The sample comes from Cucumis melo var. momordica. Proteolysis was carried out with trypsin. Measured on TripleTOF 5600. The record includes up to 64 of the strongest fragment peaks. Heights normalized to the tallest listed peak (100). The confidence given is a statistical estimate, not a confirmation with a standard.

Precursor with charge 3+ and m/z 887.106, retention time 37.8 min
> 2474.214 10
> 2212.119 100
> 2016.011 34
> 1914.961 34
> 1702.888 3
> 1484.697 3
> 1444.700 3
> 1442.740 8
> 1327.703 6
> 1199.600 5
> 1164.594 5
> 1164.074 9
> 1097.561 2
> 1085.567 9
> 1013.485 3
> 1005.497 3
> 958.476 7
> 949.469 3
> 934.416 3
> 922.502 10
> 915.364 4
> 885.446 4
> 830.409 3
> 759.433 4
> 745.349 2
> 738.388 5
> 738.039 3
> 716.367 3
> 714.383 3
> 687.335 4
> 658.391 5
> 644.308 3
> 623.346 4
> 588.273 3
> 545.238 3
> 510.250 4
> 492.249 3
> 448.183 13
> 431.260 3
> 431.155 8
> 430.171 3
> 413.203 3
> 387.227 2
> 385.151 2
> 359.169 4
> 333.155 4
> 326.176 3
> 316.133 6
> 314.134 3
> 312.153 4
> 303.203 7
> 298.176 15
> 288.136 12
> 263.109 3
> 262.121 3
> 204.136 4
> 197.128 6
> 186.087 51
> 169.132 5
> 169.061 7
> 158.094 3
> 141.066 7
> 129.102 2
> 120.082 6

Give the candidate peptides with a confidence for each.
ANFDPVTPDIFDKNYYTNLQVGK
Probability correct: 99%

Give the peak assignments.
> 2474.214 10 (y21)
> 2212.119 100 (y19)
> 2016.011 34 (y17)
> 1914.961 34 (y16)
> 1702.888 3 (y14)
> 1484.697 3 (?)
> 1444.700 3 (?)
> 1442.740 8 (y12)
> 1327.703 6 (y11)
> 1199.600 5 (y10)
> 1164.594 5 (?)
> 1164.074 9 (y20²⁺)
> 1097.561 2 (y19-H2O²⁺)
> 1085.567 9 (y9)
> 1013.485 3 (?)
> 1005.497 3 (?)
> 958.476 7 (?)
> 949.469 3 (y16-NH3²⁺)
> 934.416 3 (?)
> 922.502 10 (y8)
> 915.364 4 (?)
> 885.446 4 (?)
> 830.409 3 (?)
> 759.433 4 (y7)
> 745.349 2 (b7)
> 738.388 5 (?)
> 738.039 3 (?)
> 716.367 3 (int(PDIFDK))
> 714.383 3 (?)
> 687.335 4 (?)
> 658.391 5 (y6)
> 644.308 3 (b6)
> 623.346 4 (?)
> 588.273 3 (?)
> 545.238 3 (b5)
> 510.250 4 (?)
> 492.249 3 (int(YTNL))
> 448.183 13 (b4)
> 431.260 3 (y4)
> 431.155 8 (b4-NH3)
> 430.171 3 (b4-H2O)
> 413.203 3 (int(DPVT))
> 387.227 2 (?)
> 385.151 2 (?)
> 359.169 4 (?)
> 333.155 4 (b3)
> 326.176 3 (?)
> 316.133 6 (b3-NH3)
> 314.134 3 (int(TPD))
> 312.153 4 (int(DPV))
> 303.203 7 (y3)
> 298.176 15 (int(PVT))
> 288.136 12 (?)
> 263.109 3 (?)
> 262.121 3 (int(NF))
> 204.136 4 (y2)
> 197.128 6 (int(PV))
> 186.087 51 (b2)
> 169.132 5 (int(PV-CO))
> 169.061 7 (b2-NH3)
> 158.094 3 (a2)
> 141.066 7 (?)
> 129.102 2 (y1-H2O)
> 120.082 6 (immonium F)

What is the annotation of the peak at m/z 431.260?
You are looking at y4 at m/z 431.260, which corresponds to the last 4 residues (QVGK), charge 1+.

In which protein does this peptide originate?
Peroxidase (E6C27_scaffold366G00100, A0A5A7TAE6), residues 241 to 263 (other genes whose proteins hold it: 1).